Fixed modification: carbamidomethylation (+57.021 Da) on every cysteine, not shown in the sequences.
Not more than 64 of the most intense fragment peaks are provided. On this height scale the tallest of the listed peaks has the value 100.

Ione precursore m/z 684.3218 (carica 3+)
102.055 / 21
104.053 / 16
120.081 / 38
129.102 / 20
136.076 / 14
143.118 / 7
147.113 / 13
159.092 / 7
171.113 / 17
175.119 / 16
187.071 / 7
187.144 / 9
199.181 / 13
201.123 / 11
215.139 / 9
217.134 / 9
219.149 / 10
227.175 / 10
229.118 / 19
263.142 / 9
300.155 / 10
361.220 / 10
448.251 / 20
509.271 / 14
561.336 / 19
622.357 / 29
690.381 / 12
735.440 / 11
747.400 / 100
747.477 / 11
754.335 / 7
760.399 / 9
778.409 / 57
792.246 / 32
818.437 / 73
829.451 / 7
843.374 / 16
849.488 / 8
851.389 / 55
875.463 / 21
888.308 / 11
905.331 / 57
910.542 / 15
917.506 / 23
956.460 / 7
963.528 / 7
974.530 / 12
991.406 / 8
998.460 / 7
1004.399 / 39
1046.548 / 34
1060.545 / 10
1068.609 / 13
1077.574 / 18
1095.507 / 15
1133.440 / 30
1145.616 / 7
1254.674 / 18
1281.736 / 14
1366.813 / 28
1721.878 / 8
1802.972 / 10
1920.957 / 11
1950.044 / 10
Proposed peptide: ILEGDAEDLPFPTDTFDR
Probability: 90%
PTMs: none
Calculated monoisotopic mass: 2049.9531 Da
Precursor error: -4.6 ppm
Explained intensity: 17%
Backbone bonds with an ion: 7 of 17
Precursor neutral mass: 2049.944 Da
Matched peaks:
102.055 Imm-E
120.081 Imm-F
175.119 y1
199.181 a2
227.175 b2
754.335 y6
843.374 b8
851.389 y7
956.460 b9
998.460 y8
1095.507 y9
Probable second peptide in the scan: CADSNDELVEVAGEISSVR [z=3] - y3 361.220, y4 448.251, y5 561.336, y6 690.381, y7 747.400, b7 792.246, y8 818.437, b8 905.331, y9 917.506, b9 1004.399, y10 1046.548, b10 1133.440, y11 1145.616

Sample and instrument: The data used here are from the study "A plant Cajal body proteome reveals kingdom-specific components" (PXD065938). Species sampled: Nicotiana benthamiana. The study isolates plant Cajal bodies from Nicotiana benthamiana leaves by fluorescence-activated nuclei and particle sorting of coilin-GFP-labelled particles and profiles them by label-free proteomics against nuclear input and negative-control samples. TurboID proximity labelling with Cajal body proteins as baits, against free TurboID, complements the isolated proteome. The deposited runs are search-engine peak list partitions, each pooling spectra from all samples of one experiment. The sample: material: leaf nuclear fractions and isolated Cajal bodies; extract: fluorescence-activated sorted nuclei and particles, crosslink reversed; method: label-free, Orbitrap Exploris 480, top20 HCD; pooled peak list. The protease here was trypsin. The software merged each recognised isotope cluster into one peak at charge 1.